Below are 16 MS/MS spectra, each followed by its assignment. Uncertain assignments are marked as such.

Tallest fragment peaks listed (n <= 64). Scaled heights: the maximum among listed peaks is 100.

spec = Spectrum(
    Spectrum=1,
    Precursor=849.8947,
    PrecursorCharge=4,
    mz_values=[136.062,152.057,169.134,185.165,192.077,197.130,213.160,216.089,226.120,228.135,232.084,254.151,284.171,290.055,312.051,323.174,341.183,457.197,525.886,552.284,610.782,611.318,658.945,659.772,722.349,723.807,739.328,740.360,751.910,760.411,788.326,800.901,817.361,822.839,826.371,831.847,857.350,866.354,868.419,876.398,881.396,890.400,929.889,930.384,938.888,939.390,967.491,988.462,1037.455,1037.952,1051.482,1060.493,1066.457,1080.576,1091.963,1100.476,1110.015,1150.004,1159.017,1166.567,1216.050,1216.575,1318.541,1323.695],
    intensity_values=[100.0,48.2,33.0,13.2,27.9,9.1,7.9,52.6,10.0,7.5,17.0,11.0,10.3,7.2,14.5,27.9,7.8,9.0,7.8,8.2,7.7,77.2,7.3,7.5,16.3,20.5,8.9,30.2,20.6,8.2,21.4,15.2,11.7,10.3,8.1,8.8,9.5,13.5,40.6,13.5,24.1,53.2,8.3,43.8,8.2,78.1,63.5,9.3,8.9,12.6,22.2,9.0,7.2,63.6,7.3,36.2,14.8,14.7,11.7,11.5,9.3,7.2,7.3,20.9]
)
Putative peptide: TR[+10.0083]S[+79.9663]QSSER[+10.0083]GNDQESSQPVGSVIVQEPTEEK[+8.0142]
Posterior probability: 40%
Could also be: TR[+10.0083]SQS[+79.9663]SER[+10.0083]GNDQESSQPVGSVIVQEPTEEK[+8.0142], 35%; TR[+10.0083]SQSS[+79.9663]ER[+10.0083]GNDQESSQPVGSVIVQEPTEEK[+8.0142], 20%; T[+79.9663]R[+10.0083]SQSSER[+10.0083]GNDQESSQPVGSVIVQEPTEEK[+8.0142], 5%
The peaks do not settle the modification site.
Matched peaks for the leading candidate:
mz,ion
169.134,int PV-CO
185.165,int VI-CO
197.130,int PV
213.160,int VI
226.120,int QP
228.135,int VQ
254.151,int PVG
284.171,y(2)
341.183,int PVGS
457.197,int EPTE
525.886,b(13)(3+)
552.284,b(5)-H3PO4
610.782,b(11)-H3PO4(2+)
611.318,y(5)
658.945,b(17)(3+)
659.772,b(11)(2+)
722.349,y(6)-H2O
723.807,b(12)(2+)
739.328,b(13)-H3PO4(2+)
740.360,y(6)
751.910,y(14)-NH3(2+)
760.411,y(14)(2+)
788.326,b(13)(2+)
822.839,b(14)-H2O(2+)
826.371,b(15)-H3PO4(2+)
831.847,b(14)(2+)
868.419,y(7)
890.400,b(16)-H3PO4(2+)
930.384,b(16)-H2O(2+)
939.390,b(16)(2+)
967.491,y(8)
988.462,b(18)-H3PO4(2+)
1037.455,b(18)(2+)
1037.952,b(18)(2+) 13C
1060.493,b(20)-H3PO4(2+)
1080.576,y(9)
1100.476,b(20)-H2O(2+)
1110.015,b(21)-H3PO4(2+)
1150.004,b(21)-H2O(2+)
1159.017,b(21)(2+)
1166.567,b(22)-H3PO4(2+)
1318.541,b(11)
1323.695,y(12)

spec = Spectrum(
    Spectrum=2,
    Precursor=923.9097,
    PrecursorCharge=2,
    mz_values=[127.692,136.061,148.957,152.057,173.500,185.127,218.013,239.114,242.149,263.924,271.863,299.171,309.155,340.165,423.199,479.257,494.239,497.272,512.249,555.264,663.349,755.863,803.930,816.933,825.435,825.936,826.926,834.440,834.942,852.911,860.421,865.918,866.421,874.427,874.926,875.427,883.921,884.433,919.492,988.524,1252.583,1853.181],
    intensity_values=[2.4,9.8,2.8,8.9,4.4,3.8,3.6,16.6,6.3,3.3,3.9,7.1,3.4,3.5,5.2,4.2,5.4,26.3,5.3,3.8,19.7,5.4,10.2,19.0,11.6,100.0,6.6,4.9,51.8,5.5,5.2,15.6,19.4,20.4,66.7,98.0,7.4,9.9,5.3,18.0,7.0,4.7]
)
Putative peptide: THTTALAGR[+10.0083]S[+79.9663]PS[+79.9663]PASGR[+10.0083]
Posterior probability: 98%
Matched peaks:
mz,ion
185.127,y(1)
239.114,b(2)
242.149,y(2)
340.165,b(3)
423.199,b(4)-H2O
479.257,y(5)-H2O
494.239,b(5)-H2O
497.272,y(5)
512.249,b(5)
663.349,y(7)-H3PO4
755.863,y(15)-H3PO4(2+)
874.926,parent-H3PO4(2+)
875.427,parent-H3PO4(2+) 13C
919.492,b(9)
988.524,b(10)-H3PO4
1252.583,b(12)-H3PO4

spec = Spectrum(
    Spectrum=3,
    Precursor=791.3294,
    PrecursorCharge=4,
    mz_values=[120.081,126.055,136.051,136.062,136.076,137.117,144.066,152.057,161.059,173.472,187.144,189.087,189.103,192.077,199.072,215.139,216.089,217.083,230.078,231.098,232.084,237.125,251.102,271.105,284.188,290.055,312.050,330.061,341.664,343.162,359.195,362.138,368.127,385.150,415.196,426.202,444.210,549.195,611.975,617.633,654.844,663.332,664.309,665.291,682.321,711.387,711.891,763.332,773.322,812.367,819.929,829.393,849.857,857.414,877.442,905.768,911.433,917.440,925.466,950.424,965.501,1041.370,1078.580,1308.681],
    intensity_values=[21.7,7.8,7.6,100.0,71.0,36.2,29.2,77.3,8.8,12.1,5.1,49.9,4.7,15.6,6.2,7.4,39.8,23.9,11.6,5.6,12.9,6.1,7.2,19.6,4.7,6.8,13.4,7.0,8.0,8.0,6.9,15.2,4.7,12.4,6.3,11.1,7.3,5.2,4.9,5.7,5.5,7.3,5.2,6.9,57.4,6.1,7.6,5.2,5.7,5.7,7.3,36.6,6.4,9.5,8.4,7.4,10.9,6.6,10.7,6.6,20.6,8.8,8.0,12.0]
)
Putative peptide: no peptide assigned

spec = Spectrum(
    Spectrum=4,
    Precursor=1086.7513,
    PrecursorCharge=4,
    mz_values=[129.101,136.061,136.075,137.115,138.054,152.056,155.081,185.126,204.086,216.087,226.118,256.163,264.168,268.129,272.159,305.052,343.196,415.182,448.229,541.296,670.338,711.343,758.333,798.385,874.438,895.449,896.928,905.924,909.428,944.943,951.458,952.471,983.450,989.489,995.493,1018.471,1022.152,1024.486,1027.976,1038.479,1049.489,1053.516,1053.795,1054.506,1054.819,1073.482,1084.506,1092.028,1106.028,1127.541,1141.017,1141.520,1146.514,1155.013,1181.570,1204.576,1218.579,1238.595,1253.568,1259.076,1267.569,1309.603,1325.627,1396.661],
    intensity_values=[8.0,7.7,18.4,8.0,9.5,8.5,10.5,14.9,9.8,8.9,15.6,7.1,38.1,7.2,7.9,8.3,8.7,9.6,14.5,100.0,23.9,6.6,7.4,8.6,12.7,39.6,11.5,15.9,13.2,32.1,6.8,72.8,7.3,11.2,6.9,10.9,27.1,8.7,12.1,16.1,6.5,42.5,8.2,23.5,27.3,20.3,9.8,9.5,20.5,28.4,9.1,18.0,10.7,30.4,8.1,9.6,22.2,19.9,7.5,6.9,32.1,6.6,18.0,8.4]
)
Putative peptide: R[+10.0083]PEGPGAQAPSS[+79.9663]PR[+10.0083]VTEAPC[+57.0215]YPGAPSTEASGQTGPQEPTSAR[+10.0083]
Posterior probability: 80%
Could also be: R[+10.0083]PEGPGAQAPS[+79.9663]SPR[+10.0083]VTEAPC[+57.0215]YPGAPSTEASGQTGPQEPTSAR[+10.0083], 15%
The peaks do not settle the modification site.
Matched peaks for the leading candidate:
mz,ion
136.075,immonium Y
155.081,int GP
185.126,y(1)
226.118,int PQ
256.163,y(2)
264.168,b(2)
343.196,y(3)
415.182,int PSTE
448.229,y(8)(2+)
541.296,y(5)
670.338,y(6)
874.438,b(9)
895.449,y(8)
905.924,y(18)(2+)
909.428,b(17)(2+)
944.943,b(18)(2+)
952.471,y(9)
1018.471,y(21)(2+)
1024.486,b(20)-H3PO4(2+)
1053.516,y(10)
1054.506,y(10) 13C
1073.482,b(20)(2+)
1106.028,b(21)-H3PO4(2+)
1127.541,b(12)-H3PO4
1155.013,b(21)(2+)
1181.570,y(11)
1218.579,b(24)-H3PO4(2+)
1238.595,y(12)
1267.569,b(24)(2+)
1325.627,y(13)
1396.661,y(14)

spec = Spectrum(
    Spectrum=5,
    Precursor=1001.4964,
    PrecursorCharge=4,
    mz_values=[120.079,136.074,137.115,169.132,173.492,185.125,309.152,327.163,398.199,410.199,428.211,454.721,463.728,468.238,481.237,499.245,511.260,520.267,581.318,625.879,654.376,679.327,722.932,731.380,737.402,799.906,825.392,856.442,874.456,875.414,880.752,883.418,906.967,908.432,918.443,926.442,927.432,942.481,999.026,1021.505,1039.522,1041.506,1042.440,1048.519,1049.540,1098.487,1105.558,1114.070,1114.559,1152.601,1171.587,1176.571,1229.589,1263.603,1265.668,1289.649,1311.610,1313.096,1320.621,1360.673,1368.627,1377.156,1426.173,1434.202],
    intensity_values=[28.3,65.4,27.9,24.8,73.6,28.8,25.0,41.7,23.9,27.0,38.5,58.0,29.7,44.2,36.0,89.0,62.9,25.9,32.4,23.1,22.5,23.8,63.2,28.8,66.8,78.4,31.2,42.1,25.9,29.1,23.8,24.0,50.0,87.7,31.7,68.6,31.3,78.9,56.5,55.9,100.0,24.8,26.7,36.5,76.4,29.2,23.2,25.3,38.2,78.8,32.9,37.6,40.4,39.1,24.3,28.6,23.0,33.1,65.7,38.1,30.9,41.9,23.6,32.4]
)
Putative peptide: APTQTPTQTIILNS[+79.9663]DDETLATLHTALQSSHGVLGPER[+10.0083]
Posterior probability: 95%
Matched peaks:
mz,ion
185.125,y(1)
309.152,int PTQ-H2O
327.163,int PTQ
398.199,b(4)
428.211,int PTQT
468.238,y(4)
481.237,b(5)-H2O
499.245,b(5)
581.318,y(5)
654.376,int PTQTII
679.327,b(7)-H2O
731.380,y(14)(2+)
737.402,y(7)
799.906,y(15)(2+)
825.392,b(8)
856.442,y(16)(2+)
874.456,y(8)
875.414,y(24)(3+)
906.967,y(17)(2+)
908.432,b(9)-H2O
926.442,b(9)
927.432,b(9) 13C
942.481,y(18)(2+)
999.026,y(19)(2+)
1021.505,b(10)-H2O
1039.522,b(10)
1048.519,y(10)
1049.540,y(20)(2+)
1105.558,y(21)-NH3(2+)
1114.070,y(21)(2+)
1114.559,y(21)(2+) 13C
1152.601,b(11)
1171.587,y(22)(2+)
1176.571,y(11)
1263.603,y(24)-H3PO4(2+)
1265.668,b(12)
1289.649,y(12)
1313.096,b(24)-H2O(2+)
1320.621,y(25)-H3PO4(2+)
1360.673,y(13)
1377.156,y(26)-H3PO4(2+)
1426.173,y(26)(2+)

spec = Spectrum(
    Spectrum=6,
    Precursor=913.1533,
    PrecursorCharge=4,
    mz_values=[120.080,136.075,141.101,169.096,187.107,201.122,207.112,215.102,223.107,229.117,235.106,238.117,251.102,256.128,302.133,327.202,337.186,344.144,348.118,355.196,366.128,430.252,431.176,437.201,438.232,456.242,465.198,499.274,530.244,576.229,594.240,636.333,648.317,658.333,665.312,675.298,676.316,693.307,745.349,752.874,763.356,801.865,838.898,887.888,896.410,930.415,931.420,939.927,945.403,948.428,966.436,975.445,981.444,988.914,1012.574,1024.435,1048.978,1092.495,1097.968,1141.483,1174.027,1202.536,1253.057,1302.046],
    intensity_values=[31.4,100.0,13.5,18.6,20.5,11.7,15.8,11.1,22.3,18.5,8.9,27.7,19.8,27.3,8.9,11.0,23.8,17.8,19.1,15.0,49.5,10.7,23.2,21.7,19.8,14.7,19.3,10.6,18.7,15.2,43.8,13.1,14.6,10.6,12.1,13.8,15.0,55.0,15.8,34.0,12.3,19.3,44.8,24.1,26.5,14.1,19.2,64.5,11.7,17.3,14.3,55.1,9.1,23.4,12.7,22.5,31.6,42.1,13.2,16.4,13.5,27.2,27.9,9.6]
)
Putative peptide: YSDVEVPASVTGYSFASDGDSGTC[+57.0215]SPLR[+10.0083]HS[+79.9663]FQK[+8.0142]
Posterior probability: 85%
Could also be: YSDVEVPASVTGYSFASDGDSGTC[+57.0215]S[+79.9663]PLR[+10.0083]HSFQK[+8.0142], 10%
The peaks do not settle the modification site.
Matched peaks for the leading candidate:
mz,ion
120.080,immonium F
136.075,immonium Y
141.101,int PA-CO
169.096,int PA
187.107,int SV
201.122,int VT
207.112,int SF-CO
215.102,int DV
223.107,a(2)
229.117,int VE
235.106,int SF
238.117,int PAS-H2O
251.102,b(2)
256.128,int PAS
302.133,int SDV
344.144,int DVE
348.118,b(3)-H2O
355.196,int VPAS
366.128,b(3)
430.252,y(3)
431.176,int SDVE
437.201,a(4)
456.242,int PASVT
465.198,b(4)
499.274,y(4)-H3PO4
576.229,b(5)-H2O
594.240,b(5)
636.333,y(5)-H3PO4
665.312,a(6)
675.298,b(6)-H2O
693.307,b(6)
752.874,y(13)-H3PO4(2+)
801.865,y(13)(2+)
838.898,y(15)-H3PO4(2+)
887.888,y(15)(2+)
896.410,y(16)-H3PO4(2+)
939.927,y(17)-H3PO4(2+)
945.403,y(16)(2+)
948.428,b(9)
975.445,y(18)-H3PO4(2+)
988.914,y(17)(2+)
1012.574,y(8)-H3PO4
1024.435,y(18)(2+)
1048.978,y(19)-H3PO4(2+)
1092.495,y(20)-H3PO4(2+)
1097.968,y(19)(2+)
1141.483,y(20)(2+)
1174.027,y(21)-H3PO4(2+)
1202.536,y(22)-H3PO4(2+)
1253.057,y(23)-H3PO4(2+)
1302.046,y(23)(2+)

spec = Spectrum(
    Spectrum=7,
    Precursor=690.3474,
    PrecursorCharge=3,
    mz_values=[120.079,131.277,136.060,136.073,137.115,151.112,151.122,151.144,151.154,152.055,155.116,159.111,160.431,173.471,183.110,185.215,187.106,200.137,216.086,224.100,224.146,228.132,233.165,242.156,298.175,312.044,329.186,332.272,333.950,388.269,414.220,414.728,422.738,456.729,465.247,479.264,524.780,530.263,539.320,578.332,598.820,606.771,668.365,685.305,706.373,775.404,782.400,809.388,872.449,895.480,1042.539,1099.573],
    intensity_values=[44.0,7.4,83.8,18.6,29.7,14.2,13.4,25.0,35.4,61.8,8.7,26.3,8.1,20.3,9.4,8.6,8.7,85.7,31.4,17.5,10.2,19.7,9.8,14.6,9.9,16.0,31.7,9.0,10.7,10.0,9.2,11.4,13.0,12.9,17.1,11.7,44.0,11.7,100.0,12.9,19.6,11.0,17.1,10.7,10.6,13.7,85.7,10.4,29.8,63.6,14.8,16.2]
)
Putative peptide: NIK[+8.0142]DVQS[+79.9663]PGFLNEPLSSK[+8.0142]
Posterior probability: 99%
Matched peaks:
mz,ion
120.079,immonium F
137.115,y(1)-H2O
200.137,a(2)
224.146,y(2)-H2O
228.132,b(2)
242.156,y(2)
298.175,int PLS
329.186,y(3)
465.247,b(9)-H3PO4(2+)
479.264,b(4)
539.320,y(5)
578.332,b(5)
598.820,y(11)(2+)
668.365,y(6)
706.373,b(6)
775.404,b(7)-H3PO4
782.400,y(7)
872.449,b(8)-H3PO4
895.480,y(8)
1042.539,y(9)
1099.573,y(10)

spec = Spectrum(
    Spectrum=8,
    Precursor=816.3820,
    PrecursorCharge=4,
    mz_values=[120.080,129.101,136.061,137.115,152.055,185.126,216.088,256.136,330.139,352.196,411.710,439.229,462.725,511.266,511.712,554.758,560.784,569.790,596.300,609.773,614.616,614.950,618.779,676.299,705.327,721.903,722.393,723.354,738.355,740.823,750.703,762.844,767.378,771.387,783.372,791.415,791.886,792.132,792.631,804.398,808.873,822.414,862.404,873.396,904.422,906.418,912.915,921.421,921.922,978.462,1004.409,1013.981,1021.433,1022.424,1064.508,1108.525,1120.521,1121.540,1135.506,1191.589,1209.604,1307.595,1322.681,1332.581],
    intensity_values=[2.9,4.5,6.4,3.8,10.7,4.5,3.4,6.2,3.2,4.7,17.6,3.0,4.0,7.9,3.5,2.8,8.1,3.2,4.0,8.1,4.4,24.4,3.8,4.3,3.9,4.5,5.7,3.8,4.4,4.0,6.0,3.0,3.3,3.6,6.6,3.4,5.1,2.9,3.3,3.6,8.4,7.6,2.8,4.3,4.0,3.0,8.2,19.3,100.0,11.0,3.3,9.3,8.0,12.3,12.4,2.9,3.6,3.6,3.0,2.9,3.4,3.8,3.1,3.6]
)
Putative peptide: LTHSLS[+79.9663]TSDITAIPEK[+8.0142]ENEGNDVPDC[+57.0215]R[+10.0083]R[+10.0083]
Posterior probability: 65%
Could also be: LTHSLST[+79.9663]SDITAIPEK[+8.0142]ENEGNDVPDC[+57.0215]R[+10.0083]R[+10.0083], 15%; LTHS[+79.9663]LSTSDITAIPEK[+8.0142]ENEGNDVPDC[+57.0215]R[+10.0083]R[+10.0083], 10%; LTHSLSTS[+79.9663]DITAIPEK[+8.0142]ENEGNDVPDC[+57.0215]R[+10.0083]R[+10.0083], 5%
The peaks do not settle the modification site.
Matched peaks for the leading candidate:
mz,ion
185.126,y(1)
256.136,y(3)(2+)
352.196,b(3)
411.710,y(6)(2+)
439.229,b(4)
462.725,b(9)-H3PO4(2+)
511.266,y(3)
511.712,b(9)(2+)
554.758,y(9)(2+)
569.790,b(11)-H3PO4(2+)
609.773,b(11)-H2O(2+)
614.950,y(15)(3+)
618.779,b(11)(2+)
676.299,y(11)(2+)
705.327,y(5)-H2O
722.393,b(7)-H3PO4
723.354,y(5)
740.823,y(12)(2+)
762.844,y(26)(4+)
791.886,parent-H3PO4(4+)
792.132,parent-H3PO4(4+) 13C
804.398,y(6)-H2O
808.873,y(13)(2+)
822.414,y(6)
873.396,y(14)(2+)
912.915,y(15)-H2O(2+)
921.922,y(15)(2+)
978.462,y(16)(2+)
1004.409,b(9)-H2O
1013.981,y(17)(2+)
1022.424,b(9)
1064.508,y(18)(2+)
1135.506,b(10)
1209.604,b(12)-H3PO4
1307.595,b(12)
1322.681,b(13)-H3PO4

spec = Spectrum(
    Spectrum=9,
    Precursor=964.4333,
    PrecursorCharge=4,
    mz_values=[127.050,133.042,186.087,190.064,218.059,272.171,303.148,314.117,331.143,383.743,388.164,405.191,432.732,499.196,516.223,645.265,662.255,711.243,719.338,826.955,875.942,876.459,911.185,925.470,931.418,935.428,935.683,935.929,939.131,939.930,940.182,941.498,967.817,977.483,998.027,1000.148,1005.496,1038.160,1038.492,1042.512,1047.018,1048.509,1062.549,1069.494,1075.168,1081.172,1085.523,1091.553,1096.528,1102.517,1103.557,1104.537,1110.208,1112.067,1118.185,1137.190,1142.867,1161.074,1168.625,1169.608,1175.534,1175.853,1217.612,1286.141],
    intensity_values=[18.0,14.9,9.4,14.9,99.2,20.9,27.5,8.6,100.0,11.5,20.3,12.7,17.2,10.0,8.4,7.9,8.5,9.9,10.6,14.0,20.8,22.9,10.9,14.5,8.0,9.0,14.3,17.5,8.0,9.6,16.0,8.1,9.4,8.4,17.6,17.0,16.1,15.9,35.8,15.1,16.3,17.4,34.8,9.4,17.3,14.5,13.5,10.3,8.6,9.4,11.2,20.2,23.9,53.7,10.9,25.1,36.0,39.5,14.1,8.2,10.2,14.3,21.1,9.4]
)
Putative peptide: no reliable match

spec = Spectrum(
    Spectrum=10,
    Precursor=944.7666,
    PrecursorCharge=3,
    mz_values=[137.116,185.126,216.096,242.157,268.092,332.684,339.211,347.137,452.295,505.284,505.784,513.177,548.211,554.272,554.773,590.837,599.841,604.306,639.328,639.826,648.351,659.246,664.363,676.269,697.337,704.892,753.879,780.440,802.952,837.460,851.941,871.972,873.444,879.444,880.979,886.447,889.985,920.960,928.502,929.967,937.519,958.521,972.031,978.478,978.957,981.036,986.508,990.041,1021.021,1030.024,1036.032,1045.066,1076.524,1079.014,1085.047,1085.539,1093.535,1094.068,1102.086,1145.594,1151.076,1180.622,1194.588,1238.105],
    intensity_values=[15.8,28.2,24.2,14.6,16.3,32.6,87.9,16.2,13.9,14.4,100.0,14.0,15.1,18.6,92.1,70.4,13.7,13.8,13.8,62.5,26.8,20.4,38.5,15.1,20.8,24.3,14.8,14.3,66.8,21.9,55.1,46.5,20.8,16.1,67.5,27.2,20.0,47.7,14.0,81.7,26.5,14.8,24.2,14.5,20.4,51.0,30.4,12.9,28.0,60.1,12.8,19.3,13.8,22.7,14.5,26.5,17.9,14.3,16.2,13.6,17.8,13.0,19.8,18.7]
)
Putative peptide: AGMSSNQSISS[+79.9663]PVLDAVPR[+10.0083]T[+79.9663]PSR[+10.0083]ER[+10.0083]
Posterior probability: 95%
Matched peaks:
mz,ion
185.126,y(1)
216.096,int QS
332.684,y(5)(2+)
347.137,b(4)
505.784,y(8)-H3PO4(2+)
548.211,b(6)
554.773,y(8)(2+)
590.837,y(10)-H3PO4(2+)
604.306,y(9)(2+)
639.826,y(10)(2+)
648.351,y(11)-H3PO4(2+)
659.246,b(7)-NH3
664.363,y(5)
676.269,b(7)
697.337,y(11)(2+)
704.892,y(12)-H3PO4(2+)
753.879,y(12)(2+)
802.952,y(14)-H3PO4(2+)
851.941,y(14)(2+)
886.447,y(15)-H3PO4(2+)
929.967,y(16)-H3PO4(2+)
978.957,y(16)(2+)
986.508,y(17)-H3PO4(2+)
1030.024,y(18)-H3PO4(2+)
1079.014,y(18)(2+)
1151.076,y(20)-H3PO4(2+)
1194.588,y(21)-H3PO4(2+)
1238.105,y(22)-H3PO4(2+)

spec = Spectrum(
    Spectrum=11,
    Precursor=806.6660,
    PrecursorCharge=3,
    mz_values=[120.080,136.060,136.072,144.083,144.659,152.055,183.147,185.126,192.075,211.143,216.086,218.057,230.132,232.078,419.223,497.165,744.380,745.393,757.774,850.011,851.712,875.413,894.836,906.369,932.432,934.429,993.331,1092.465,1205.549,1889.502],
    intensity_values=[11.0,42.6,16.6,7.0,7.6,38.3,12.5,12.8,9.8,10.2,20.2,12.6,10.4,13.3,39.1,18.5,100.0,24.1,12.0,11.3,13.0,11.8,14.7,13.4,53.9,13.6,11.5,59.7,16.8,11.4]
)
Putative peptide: no reliable match

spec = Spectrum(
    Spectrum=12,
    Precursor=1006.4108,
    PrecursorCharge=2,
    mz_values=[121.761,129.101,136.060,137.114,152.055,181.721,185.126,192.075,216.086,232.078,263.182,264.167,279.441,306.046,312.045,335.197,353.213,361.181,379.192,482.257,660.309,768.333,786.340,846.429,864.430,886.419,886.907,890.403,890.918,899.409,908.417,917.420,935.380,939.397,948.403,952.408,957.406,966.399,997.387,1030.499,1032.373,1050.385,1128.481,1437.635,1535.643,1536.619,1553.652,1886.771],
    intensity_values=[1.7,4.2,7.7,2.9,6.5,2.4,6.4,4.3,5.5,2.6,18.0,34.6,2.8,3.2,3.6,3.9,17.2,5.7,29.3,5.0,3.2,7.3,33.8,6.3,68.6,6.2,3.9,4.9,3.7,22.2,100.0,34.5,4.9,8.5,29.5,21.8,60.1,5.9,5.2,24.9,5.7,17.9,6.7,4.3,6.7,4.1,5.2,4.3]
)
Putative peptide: none found

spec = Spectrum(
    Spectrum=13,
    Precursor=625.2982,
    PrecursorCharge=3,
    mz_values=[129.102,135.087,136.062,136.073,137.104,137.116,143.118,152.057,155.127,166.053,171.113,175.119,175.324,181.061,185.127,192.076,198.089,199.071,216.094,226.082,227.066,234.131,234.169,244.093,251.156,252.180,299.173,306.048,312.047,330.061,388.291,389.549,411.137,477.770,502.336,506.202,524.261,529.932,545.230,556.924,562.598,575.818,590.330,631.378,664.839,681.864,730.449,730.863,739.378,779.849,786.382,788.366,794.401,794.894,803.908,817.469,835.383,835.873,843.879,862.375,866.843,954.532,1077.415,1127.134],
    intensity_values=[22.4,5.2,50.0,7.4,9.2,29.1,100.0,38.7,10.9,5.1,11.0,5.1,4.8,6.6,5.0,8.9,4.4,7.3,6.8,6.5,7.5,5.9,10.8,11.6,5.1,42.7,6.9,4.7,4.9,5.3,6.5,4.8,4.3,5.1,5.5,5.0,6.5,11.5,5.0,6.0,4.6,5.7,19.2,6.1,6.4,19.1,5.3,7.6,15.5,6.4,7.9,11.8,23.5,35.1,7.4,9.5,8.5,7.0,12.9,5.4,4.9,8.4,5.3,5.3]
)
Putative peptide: GIQDNS[+79.9663]PQHSVENK[+8.0142]PK[+8.0142]
Posterior probability: 99%
Matched peaks:
mz,ion
137.116,y(1)-H2O
143.118,a(2)
155.127,y(1)
171.113,b(2)
234.169,y(2)-H2O
244.093,int QD
252.180,y(2)
299.173,b(3)
388.291,y(3)
477.770,y(8)(2+)
502.336,y(4)
590.330,y(10)(2+)
631.378,y(5)
664.839,y(11)-H2O(2+)
681.864,y(12)-H3PO4(2+)
730.449,y(6)
730.863,y(12)(2+)
739.378,y(13)-H3PO4(2+)
779.849,y(13)-NH3(2+)
788.366,y(13)(2+)
817.469,y(7)
843.879,y(14)-NH3(2+)
954.532,y(8)

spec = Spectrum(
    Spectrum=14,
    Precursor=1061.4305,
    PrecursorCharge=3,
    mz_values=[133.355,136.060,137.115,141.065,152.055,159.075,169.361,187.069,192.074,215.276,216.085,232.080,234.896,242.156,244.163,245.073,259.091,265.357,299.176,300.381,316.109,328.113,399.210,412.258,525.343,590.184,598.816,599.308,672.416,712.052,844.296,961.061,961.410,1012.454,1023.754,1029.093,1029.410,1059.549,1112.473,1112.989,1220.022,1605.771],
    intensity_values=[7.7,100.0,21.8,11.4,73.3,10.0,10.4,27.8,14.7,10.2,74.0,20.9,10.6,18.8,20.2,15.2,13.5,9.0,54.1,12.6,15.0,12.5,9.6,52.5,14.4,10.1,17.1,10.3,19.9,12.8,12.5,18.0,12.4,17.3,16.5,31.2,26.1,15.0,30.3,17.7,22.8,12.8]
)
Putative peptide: not identified

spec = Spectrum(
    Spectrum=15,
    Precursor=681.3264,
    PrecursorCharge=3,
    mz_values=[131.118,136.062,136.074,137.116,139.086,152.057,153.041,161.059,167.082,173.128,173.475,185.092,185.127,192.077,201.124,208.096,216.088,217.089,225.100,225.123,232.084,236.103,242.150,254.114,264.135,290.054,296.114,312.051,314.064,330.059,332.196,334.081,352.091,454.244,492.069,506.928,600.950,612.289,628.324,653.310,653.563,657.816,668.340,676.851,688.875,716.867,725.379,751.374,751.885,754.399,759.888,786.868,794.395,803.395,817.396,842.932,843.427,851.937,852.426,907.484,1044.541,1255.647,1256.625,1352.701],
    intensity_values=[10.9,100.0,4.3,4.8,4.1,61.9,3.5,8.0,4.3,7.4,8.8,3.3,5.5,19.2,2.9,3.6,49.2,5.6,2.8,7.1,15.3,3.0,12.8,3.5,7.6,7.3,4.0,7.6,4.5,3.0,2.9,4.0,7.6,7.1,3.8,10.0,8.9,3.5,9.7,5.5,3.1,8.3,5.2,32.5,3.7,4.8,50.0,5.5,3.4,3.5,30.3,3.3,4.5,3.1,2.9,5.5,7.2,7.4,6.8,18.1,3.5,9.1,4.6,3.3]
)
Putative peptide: IQPSS[+79.9663]PPPNHPNNHLFR[+10.0083]
Posterior probability: 95%
Matched peaks:
mz,ion
185.127,y(1)
225.123,b(2)-NH3
242.150,b(2)
332.196,y(2)
334.081,int PSS[+79.9663]-H2O
352.091,int PSS[+79.9663]
454.244,y(7)(2+)
600.950,y(15)(3+)
628.324,y(10)(2+)
668.340,y(11)-NH3(2+)
676.851,y(11)(2+)
716.867,y(12)-NH3(2+)
725.379,y(12)(2+)
759.888,y(13)-H3PO4(2+)
803.395,y(14)-H3PO4(2+)
851.937,y(15)-H3PO4(2+)
852.426,y(15)-H3PO4(2+) 13C
907.484,y(7)
1044.541,y(8)
1255.647,y(10)
1352.701,y(11)

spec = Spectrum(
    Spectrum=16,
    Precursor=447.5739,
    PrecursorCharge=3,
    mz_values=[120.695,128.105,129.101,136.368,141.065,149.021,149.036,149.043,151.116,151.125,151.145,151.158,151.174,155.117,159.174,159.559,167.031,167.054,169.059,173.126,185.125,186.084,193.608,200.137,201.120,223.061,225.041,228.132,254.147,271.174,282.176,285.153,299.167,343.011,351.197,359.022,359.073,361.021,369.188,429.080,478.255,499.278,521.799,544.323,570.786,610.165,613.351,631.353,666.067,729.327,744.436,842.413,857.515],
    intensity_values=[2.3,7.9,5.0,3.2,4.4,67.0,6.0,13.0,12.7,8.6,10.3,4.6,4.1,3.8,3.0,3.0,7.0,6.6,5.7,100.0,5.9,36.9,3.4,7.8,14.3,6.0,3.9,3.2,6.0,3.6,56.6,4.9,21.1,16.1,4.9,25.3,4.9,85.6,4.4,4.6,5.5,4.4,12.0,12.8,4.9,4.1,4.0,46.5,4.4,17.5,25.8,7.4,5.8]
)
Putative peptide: TVANLLSGK[+8.0142]S[+79.9663]PR[+10.0083]
Posterior probability: 99%
Matched peaks:
mz,ion
173.126,a(2)
185.125,y(1)
186.084,int AN
200.137,int NL-CO
201.120,b(2)
228.132,int NL
254.147,b(3)-H2O
282.176,y(2)
285.153,int VAN
299.167,int ANL
351.197,y(3)-H3PO4
478.255,y(8)(2+)
499.278,b(5)
521.799,y(10)-H3PO4(2+)
544.323,y(5)-H3PO4
570.786,y(10)(2+)
631.353,y(6)-H3PO4
729.327,y(6)
744.436,y(7)-H3PO4
842.413,y(7)
857.515,y(8)-H3PO4

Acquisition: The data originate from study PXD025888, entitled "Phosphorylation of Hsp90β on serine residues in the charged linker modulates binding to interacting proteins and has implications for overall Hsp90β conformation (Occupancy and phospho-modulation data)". Sample: Homo sapiens. Human Hsp90β phosphorylation at two linker serines was measured in cultured cell lines by targeted mass spectrometry, and compared across stresses, drugs and cellular compartments. Wild type and a non-phosphorylatable double alanine mutant were also compared for interacting proteins. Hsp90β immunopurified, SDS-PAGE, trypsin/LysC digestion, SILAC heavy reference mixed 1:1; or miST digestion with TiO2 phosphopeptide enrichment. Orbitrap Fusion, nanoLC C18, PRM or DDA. Acquisition instrument: Orbitrap Fusion.